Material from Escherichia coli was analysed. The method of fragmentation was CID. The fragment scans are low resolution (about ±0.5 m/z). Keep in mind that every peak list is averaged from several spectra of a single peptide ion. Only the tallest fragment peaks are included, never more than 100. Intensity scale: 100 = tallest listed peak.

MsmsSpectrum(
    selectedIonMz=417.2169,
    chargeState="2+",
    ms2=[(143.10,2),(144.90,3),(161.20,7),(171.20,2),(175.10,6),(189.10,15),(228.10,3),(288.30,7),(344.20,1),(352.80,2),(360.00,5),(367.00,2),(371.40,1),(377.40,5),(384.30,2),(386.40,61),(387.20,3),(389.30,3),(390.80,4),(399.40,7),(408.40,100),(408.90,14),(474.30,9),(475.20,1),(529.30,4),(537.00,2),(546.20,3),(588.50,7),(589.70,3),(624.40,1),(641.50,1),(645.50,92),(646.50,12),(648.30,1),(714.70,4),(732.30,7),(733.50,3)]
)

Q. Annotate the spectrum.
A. {"175.10": "y1 +R", "288.30": "y2 +L", "474.30": "y3 +W", "588.50": "y4 +N", "645.50": "y5 +G", "732.30": "y6 +S", "189.10": "b2 +TS", "360.00": "b4 +GN", "546.20": "b5 +W", "228.10": "b3-H2O", "529.30": "b5-NH3", "161.20": "a2", "408.40": "p-H2O++", "475.20": "y3 isotope", "646.50": "y5 isotope"}

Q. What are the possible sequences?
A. TSGNWLR
Probability correct: 0.99

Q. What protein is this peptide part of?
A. AsmA family protein YicH (yicH, P31433), residues 338 to 344.

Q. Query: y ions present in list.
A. y1, y2, y3, y4, y5 and y6.

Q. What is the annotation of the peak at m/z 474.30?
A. The peak at m/z 474.30 comes from y3, that is, the last 3 residues (WLR), charge 1+.

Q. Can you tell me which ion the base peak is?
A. Identity of m/z 408.40: p-H2O++ - the whole peptide after loss of water.